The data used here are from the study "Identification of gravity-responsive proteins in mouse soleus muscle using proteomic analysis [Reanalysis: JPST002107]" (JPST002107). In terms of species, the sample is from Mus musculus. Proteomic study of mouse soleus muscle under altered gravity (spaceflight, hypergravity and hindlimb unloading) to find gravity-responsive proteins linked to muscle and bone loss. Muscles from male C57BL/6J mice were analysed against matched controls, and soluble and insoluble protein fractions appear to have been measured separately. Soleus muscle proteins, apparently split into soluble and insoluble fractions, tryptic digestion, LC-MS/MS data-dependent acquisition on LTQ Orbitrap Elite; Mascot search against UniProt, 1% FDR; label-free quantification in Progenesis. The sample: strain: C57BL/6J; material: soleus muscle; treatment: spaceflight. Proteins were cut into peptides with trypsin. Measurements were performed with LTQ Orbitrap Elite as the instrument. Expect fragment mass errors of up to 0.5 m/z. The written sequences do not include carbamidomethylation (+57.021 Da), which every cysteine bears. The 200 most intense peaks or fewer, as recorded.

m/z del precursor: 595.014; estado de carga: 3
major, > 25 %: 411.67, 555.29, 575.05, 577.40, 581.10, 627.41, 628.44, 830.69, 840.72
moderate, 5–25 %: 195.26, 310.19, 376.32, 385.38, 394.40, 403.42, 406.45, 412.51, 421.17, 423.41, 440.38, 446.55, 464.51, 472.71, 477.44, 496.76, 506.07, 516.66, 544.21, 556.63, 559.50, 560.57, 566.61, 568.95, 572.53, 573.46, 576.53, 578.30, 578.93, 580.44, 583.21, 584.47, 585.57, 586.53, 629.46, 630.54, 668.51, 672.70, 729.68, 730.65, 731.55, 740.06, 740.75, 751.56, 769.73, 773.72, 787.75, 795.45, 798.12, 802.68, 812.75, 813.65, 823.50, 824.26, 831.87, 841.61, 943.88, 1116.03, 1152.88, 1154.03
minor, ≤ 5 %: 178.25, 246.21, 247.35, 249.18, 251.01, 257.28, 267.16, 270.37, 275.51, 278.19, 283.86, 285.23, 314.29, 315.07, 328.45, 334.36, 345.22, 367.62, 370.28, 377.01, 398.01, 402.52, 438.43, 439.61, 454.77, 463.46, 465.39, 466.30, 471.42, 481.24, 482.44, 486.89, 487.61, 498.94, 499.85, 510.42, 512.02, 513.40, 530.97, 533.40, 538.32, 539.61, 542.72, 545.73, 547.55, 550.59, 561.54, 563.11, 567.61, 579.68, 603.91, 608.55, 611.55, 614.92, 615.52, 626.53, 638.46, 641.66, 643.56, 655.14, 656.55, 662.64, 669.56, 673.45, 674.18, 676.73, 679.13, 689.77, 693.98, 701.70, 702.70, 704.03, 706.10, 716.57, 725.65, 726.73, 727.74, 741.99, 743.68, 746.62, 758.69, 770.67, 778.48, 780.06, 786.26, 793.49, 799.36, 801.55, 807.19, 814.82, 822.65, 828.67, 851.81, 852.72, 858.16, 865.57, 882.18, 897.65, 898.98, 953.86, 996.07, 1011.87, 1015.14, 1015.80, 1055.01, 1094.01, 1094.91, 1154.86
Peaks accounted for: [(830.69, "y7"), (840.72, "b8"), (555.29, "b5"), (559.50, "y4"), (751.56, "b7-H2O"), (773.72, "y6"), (668.51, "b6"), (795.45, "y14++"), (813.65, "y7-NH3"), (385.38, "b7++"), (446.55, "y3"), (556.63, "b11++"), (841.61, "b8 13C"), (672.70, "y5"), (506.07, "b10++"), (831.87, "y7 13C"), (477.44, "b9++ or y13+++"), (943.88, "y8"), (560.57, "y4 13C"), (195.26, "b2"), (814.82, "y7-NH3 13C")]
Call: HGCTVLTALGTILK[Carbamyl]KK (0.65); alternatively HGCTVLTALGTILKK[Carbamyl]K (0.25)
From protein: Myoglobin (Mb, P04247) | Residues: 65-80 | Organism: Mus musculus | Measured neutral mass: 1782.020 Da